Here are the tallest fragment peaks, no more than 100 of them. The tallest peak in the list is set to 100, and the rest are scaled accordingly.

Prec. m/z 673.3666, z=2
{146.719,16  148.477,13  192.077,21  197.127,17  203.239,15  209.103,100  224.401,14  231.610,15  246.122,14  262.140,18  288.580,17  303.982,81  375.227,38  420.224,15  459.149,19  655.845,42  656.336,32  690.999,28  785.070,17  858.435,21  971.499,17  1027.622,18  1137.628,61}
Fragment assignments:
| m/z | ion |
|---|---|
| 262.14 | y2 |
| 375.23 | y3 |
| 1137.63 | y10 |
| 209.10 | b2 |
| 858.44 | b8 |
| 971.50 | b9 |
Assignment: AHGFANLFILDK - good
Bond coverage: 4 of 11
Protein's organism: Danio rerio

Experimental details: Biological source: Danio rerio. Experimental condition: material: photoreceptor outer segments (retina); genotype: bbs1 knockout; time: adult, 5 months; extract: sucrose gradient enriched outer segments. Proteins were digested with trypsin. MS/MS on Q Exactive HF, fragmentation by HCD.